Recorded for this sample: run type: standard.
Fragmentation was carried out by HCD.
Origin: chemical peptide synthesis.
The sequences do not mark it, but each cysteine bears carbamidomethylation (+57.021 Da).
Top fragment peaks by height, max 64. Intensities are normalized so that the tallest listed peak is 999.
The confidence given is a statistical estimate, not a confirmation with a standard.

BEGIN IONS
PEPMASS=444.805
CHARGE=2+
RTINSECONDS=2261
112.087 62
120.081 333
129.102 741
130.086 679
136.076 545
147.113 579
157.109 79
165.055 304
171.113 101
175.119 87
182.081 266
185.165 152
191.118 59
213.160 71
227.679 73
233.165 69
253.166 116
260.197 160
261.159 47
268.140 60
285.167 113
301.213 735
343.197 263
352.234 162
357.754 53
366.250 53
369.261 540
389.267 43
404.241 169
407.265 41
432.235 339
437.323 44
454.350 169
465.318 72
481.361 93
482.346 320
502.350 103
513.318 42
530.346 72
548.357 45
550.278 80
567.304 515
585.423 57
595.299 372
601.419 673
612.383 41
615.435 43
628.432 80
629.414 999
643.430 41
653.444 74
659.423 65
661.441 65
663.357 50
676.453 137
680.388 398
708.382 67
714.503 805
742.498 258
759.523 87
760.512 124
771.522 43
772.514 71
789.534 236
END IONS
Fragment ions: 112.087: Imm-R-NH3; 120.081: Imm-F; 129.102: y1-H2O; 130.086: y1-NH3; 147.113: y1; 185.165: a2; 213.160: b2; 233.165: b4-NH3^2; 260.197: y2; 352.234: b3-NH3; 369.261: b3; 407.265: y3; 454.350: a4; 465.318: b4-NH3; 482.346: b4; 530.346: int(LRIF); 601.419: a5; 612.383: b5-NH3; 629.414: b5; 659.423: y5-NH3; 676.453: y5; 714.503: a6; 742.498: b6; 772.514: y6-NH3; 789.534: y6
Hits:
#1 VLRIFLK (prob. 99%)
Mods: none
Formula: C44H77N11O8
Explained intensity: 56%
Cleavages seen: 6 of 6
Order not fixed by the main ion series: none